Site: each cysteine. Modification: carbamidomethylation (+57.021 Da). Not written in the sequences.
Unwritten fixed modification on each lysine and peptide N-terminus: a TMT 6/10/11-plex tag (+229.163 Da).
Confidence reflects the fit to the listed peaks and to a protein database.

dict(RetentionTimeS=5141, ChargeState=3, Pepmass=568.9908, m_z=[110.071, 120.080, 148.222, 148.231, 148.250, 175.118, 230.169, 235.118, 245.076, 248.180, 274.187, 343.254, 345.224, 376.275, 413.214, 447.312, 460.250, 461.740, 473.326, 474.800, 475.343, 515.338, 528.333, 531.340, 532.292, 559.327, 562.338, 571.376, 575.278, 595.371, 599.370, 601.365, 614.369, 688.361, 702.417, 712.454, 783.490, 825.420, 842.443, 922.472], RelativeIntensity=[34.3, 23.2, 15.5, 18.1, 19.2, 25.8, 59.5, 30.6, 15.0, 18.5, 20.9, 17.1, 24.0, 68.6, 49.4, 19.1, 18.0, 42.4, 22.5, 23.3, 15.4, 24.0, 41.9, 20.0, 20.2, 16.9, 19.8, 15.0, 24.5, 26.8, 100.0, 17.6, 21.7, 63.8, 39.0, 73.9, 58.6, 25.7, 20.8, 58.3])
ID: LGGAALAPHLDDAVR
How sure: 0.99
PTMs: only the fixed ones; Chemical formula: C72[13C]4H126N21[15N]O22; Share of listed intensity explained: 62%; Backbone bonds with an ion: 12 of 14; Organism: Felis catus; Observed mass: 1703.951 Da
Explained peaks: y1 (175.118), y2 (274.187), y3 (345.224), y4 (460.250), y5 (575.278), y6 (688.361), y7 (825.420), y7^2+ (413.214), y8 (922.472), y8^2+ (461.740), b1 (343.254), b4 (528.333), b5 (599.370), b6 (712.454), b7 (783.490), a5 (571.376), internal PH (235.118), imm H (110.071), intact tag (230.169)

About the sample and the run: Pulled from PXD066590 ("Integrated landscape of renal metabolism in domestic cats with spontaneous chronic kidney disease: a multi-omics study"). This sample is of Felis catus origin. Sample conditions: material: kidney cortex. Proteins were cut into peptides with trypsin. Note that the instrument was Orbitrap Fusion Lumos.